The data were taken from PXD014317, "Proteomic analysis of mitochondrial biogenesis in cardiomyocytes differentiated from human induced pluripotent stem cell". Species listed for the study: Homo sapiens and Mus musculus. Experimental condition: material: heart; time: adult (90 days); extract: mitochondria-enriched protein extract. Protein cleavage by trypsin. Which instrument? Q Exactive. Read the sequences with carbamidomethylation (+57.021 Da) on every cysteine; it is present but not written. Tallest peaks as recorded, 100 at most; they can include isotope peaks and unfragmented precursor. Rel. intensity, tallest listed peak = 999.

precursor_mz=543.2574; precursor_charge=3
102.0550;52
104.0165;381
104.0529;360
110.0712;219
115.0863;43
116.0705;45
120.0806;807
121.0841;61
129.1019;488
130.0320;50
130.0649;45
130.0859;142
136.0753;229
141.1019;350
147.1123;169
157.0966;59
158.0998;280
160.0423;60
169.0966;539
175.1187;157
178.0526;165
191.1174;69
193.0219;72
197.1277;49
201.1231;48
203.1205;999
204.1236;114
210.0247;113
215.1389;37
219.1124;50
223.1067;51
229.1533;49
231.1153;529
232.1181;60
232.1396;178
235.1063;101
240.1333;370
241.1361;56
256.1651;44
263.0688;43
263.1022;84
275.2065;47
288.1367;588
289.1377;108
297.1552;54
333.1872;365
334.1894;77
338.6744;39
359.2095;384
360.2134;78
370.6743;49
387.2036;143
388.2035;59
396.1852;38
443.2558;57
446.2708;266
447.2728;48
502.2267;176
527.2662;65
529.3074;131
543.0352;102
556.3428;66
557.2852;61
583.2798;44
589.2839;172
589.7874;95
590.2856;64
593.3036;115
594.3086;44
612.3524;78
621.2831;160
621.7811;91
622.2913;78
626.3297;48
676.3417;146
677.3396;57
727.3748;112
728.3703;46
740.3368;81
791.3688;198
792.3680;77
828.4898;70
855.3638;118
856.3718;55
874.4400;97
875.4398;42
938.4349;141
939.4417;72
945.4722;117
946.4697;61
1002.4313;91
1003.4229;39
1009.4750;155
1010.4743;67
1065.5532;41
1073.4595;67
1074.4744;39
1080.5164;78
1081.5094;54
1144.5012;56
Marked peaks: 104.0529 -> immonium M; 120.0806 -> immonium F; 121.0841 -> immonium F 13C; 129.1019 -> int. VG-CO; 141.1019 -> int. PA-CO; 157.0966 -> int. VG; 169.0966 -> int. PA; 175.1187 -> y1; 191.1174 -> int. AF-CO; 197.1277 -> int. VP; 203.1205 -> a2; 204.1236 -> a2 13C; 215.1389 -> int. LT; 219.1124 -> int. AF; 231.1153 -> b2; 232.1181 -> b2 13C; 232.1396 -> y2; 235.1063 -> int. FD-CO; 240.1333 -> int. PAA; 241.1361 -> int. PAA 13C; 256.1651 -> int. VGV; 263.0688 -> int. DM(+15.99); 263.1022 -> int. FD; 288.1367 -> b3; 289.1377 -> b3 13C; 297.1552 -> y5++; 333.1872 -> y3; 334.1894 -> y3 13C; 338.6744 -> y6-CH4SO++; 359.2095 -> a4; 360.2134 -> a4 13C; 370.6743 -> y6++; 387.2036 -> b4; 388.2035 -> b4 13C; 446.2708 -> y4; 447.2728 -> y4 13C; 502.2267 -> int. PAAFD; 529.3074 -> y5-CH4SO; 589.2839 -> y11-CH4SO++; 589.7874 -> y11-CH4SO++ 13C; 590.2856 -> y11-CH4SO++ 13C2; 593.3036 -> y5; 594.3086 -> y5 13C; 621.2831 -> y11++; 621.7811 -> y11++ 13C; 626.3297 -> b7; 676.3417 -> y6-CH4SO; 677.3396 -> y6-CH4SO 13C; 740.3368 -> y6; 791.3688 -> y7-CH4SO; 792.3680 -> y7-CH4SO 13C; 855.3638 -> y7; 856.3718 -> y7 13C; 938.4349 -> y8-CH4SO; 939.4417 -> y8-CH4SO 13C; 1002.4313 -> y8; 1009.4750 -> y9-CH4SO; 1010.4743 -> y9-CH4SO 13C; 1073.4595 -> y9; 1144.5012 -> y10
Peptide matches: {"MVGVPAAFDM(+15.99)M(+15.99)LTGR": "99%"}
Calculated mass: 1626.7568 Da; Error: -3.9 ppm; Matched intensity: 74%; Source protein: Trifunctional enzyme subunit alpha, mitochondrial (Hadha, Q8BMS1); Protein's organism: Mus musculus